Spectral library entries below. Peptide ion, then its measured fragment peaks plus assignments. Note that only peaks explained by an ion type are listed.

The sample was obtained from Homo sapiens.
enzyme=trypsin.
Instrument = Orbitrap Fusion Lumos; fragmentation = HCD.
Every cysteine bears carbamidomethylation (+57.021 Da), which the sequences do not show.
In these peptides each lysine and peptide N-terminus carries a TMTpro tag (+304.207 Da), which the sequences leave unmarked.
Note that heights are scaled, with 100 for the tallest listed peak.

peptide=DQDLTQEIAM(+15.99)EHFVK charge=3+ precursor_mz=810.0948
m=110.071 h=34 <H immonium>
m=230.113 h=10 <internal TQ>
m=258.108 h=17 <internal QE>
m=285.134 h=10 <internal HF>
m=305.214 h=10 <intact tag>
m=359.156 h=10 <internal TQE>
m=417.762 h=26 <y4(2+)>
m=420.241 h=34 <b1>
m=451.320 h=94 <y1>
m=548.300 h=11 <b2>
m=550.388 h=100 <y2>
m=591.319 h=8 <y7(2+)>
m=663.327 h=73 <b3>
m=697.457 h=92 <y3>
m=776.411 h=57 <b4>
m=788.761 h=31 <prec-CH4SO(3+)>
m=804.425 h=10 <prec-NH3(3+)>
m=834.516 h=41 <y4>
m=859.449 h=15 <b5-H2O>
m=866.412 h=8 <b12(2+)>
m=866.915 h=14 <b12(2+) 13C>
m=877.459 h=37 <b5>
m=963.557 h=18 <y5>
m=987.506 h=7 <b6-H2O>
m=1005.517 h=24 <b6>
m=1046.596 h=15 <y6-CH4SO>
m=1117.632 h=22 <y7-CH4SO>
m=1134.561 h=72 <b7>
m=1181.630 h=9 <y7>
m=1247.644 h=29 <b8>
m=1318.681 h=17 <b9>
m=1319.684 h=17 <b9 13C>
m=1401.721 h=7 <b10-CH4SO>
m=1530.761 h=8 <b11-CH4SO>
m=1531.763 h=9 <b11-CH4SO 13C>
Probability: 0.99